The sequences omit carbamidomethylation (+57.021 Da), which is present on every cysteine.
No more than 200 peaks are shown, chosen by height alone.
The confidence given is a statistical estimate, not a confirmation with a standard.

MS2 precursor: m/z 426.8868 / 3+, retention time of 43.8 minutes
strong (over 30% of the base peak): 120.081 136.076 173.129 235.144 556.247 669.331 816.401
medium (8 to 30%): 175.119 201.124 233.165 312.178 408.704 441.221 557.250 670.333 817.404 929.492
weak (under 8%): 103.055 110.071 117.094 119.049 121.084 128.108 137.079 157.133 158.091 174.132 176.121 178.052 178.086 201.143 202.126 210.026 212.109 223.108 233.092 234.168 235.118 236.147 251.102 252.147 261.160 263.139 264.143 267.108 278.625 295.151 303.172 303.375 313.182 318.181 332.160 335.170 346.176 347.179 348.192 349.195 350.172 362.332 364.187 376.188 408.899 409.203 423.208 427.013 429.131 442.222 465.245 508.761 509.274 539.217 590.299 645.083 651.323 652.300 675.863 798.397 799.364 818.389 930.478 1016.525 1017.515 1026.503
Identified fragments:
m/z 136.076: immonium Y
m/z 816.401: y6
m/z 173.129: internal SL-CO
m/z 120.081: immonium F
m/z 669.331: y5
m/z 556.247: y4
m/z 235.144: a2
m/z 312.178: y2
m/z 441.221: y3
m/z 175.119: y1
m/z 817.404: y6 M+1
m/z 201.124: internal SL
m/z 233.165: internal LF-CO
m/z 670.333: y5 M+1
m/z 408.704: y6 2+
m/z 929.492: y7
m/z 557.250: y4 M+1
m/z 251.102: internal YS
m/z 223.108: internal YS-CO
m/z 261.160: internal LF
m/z 346.176: internal YSL-H2O
m/z 263.139: b2
m/z 348.192: internal SLF
m/z 1016.525: y8
m/z 137.079: immonium Y M+1
m/z 442.222: y3 M+1
m/z 236.147: a2 M+1
m/z 110.071: immonium H
m/z 233.092: internal YS-H2O
m/z 212.109: y3-H2O 2+
m/z 174.132: internal SL-CO M+1
m/z 409.203: y6 2+ M+1
m/z 332.160: b3-H2O
m/z 335.170: y5 2+
m/z 350.172: b3
m/z 539.217: y4-NH3
m/z 313.182: y2 M+1
m/z 423.208: y3-H2O
m/z 295.151: y2-NH3
m/z 652.300: y5-NH3
m/z 465.245: y7 2+
m/z 508.761: y8 2+
m/z 234.168: internal LF-CO M+1
m/z 202.126: internal SL M+1
m/z 798.397: y6-H2O
m/z 651.323: y5-H2O
m/z 364.187: internal YSL
m/z 376.188: internal FLD
m/z 176.121: y1 M+1
m/z 158.091: y1-NH3
m/z 267.108: internal EH
m/z 278.625: y4 2+
m/z 590.299: y9 2+
m/z 347.179: internal YSL-H2O M+1
m/z 349.195: internal SLF M+1
m/z 264.143: b2 M+1
m/z 121.084: immonium F M+1
First choice: VYSLFLDEHR
Reliability: 0.99
Mods: none | Molecular formula: C59H87N15O17 | Calculated monoisotopic mass: 1277.6404 Da | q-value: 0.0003 | Measured neutral mass: 1277.639 Da | Order not fixed by the main ion series: none

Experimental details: The digesting enzyme was trypsin. MS2 spectra: HCD, acquired on Q Exactive.